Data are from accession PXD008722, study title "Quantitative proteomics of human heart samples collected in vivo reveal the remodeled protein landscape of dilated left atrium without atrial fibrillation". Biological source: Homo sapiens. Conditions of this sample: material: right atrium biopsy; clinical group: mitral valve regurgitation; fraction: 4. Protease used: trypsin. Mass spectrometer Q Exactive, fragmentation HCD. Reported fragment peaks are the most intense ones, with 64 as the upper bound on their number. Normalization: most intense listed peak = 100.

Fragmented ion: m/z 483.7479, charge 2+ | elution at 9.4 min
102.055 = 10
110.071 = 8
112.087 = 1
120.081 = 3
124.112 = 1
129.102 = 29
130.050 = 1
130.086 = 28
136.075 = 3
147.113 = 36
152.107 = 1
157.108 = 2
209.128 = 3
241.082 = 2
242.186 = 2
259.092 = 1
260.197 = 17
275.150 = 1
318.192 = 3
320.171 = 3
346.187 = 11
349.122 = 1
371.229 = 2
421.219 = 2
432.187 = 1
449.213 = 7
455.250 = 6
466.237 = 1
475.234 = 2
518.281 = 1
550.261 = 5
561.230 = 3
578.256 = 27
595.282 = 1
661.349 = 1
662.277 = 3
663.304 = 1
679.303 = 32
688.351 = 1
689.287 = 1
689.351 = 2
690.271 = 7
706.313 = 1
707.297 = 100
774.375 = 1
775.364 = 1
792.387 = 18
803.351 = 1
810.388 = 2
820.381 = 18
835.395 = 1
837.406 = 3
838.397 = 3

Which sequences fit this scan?
RYEEEIK [confident]

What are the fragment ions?
147.11 y1, 260.20 y2, 518.28 y4, 810.39 y6, 320.17 b2, 449.21 b3, 578.26 b4, 707.30 b5, 820.38 b6, 129.10 y1-H2O, 130.09 y1-NH3, 242.19 y2-H2O, 371.23 y3-H2O, 432.19 b3-NH3, 561.23 b4-NH3, 689.29 b5-H2O, 690.27 b5-NH3, 803.35 b6-NH3, 421.22 a3, 550.26 a4, 679.30 a5, 792.39 a6, 475.23 precursor-NH3^2, 241.08 int(EE-H2O), 259.09 int(EE), 102.06 imm E, 112.09 imm R-NH3, 136.08 imm Y

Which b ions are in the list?
b2, b3, b4, b5 and b6.

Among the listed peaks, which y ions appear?
y1, y2, y4 and y6.

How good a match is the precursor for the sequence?
m/z calculated: 483.7482. Resulting error: -0.6 ppm.

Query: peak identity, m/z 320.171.
You are looking at b2 at m/z 320.171, which corresponds to the first 2 residues (RY), charge 1+.